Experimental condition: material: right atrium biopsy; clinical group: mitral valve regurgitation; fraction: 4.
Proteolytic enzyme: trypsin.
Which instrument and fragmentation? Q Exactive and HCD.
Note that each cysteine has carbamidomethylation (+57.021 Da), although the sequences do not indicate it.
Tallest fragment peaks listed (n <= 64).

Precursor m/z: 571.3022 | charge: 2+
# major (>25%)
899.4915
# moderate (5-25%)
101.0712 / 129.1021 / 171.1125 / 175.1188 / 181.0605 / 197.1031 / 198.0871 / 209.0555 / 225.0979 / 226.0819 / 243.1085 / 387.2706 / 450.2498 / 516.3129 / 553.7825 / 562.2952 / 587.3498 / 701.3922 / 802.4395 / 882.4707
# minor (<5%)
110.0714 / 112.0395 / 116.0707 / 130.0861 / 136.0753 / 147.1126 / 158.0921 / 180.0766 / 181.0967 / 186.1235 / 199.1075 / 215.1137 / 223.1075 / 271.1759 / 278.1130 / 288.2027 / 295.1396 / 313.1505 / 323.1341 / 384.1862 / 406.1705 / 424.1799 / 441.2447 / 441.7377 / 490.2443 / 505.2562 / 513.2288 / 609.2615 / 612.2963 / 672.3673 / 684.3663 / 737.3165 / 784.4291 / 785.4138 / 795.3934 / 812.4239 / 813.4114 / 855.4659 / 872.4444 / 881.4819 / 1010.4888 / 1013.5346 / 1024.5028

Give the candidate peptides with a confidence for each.
QNPTNAEVLR 99%

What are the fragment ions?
[(175.1188, "y1"), (288.2027, "y2"), (387.2706, "y3"), (516.3129, "y4"), (587.3498, "y5"), (701.3922, "y6"), (802.4395, "y7"), (899.4915, "y8"), (450.2498, "y8++"), (1013.5346, "y9"), (243.1085, "b2"), (158.0921, "y1-NH3"), (271.1759, "y2-NH3"), (684.3663, "y6-NH3"), (784.4291, "y7-H2O"), (785.4138, "y7-NH3"), (881.4819, "y8-H2O"), (882.4707, "y8-NH3"), (441.2447, "y8-H2O++"), (441.7377, "y8-NH3++"), (225.0979, "b2-H2O"), (226.0819, "b2-NH3"), (323.1341, "b3-NH3"), (424.1799, "b4-NH3"), (609.2615, "b6-NH3"), (737.3165, "b7-H2O"), (101.0712, "a1"), (215.1137, "a2"), (562.2952, "prec-H2O++"), (171.1125, "PT-CO internal"), (181.0967, "PT-H2O internal"), (199.1075, "PT internal"), (295.1396, "NPT-H2O internal"), (313.1505, "NPT internal"), (384.1862, "PTNA internal"), (513.2288, "PTNAE internal"), (612.2963, "PTNAEV internal")]

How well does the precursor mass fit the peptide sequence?
A theoretical m/z of 571.3016 puts the error at +1.0 ppm.

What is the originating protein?
Myosin light chain 4 (MYL4, P12829), residues 87 to 96.

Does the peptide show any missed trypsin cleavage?
The peptide contains none.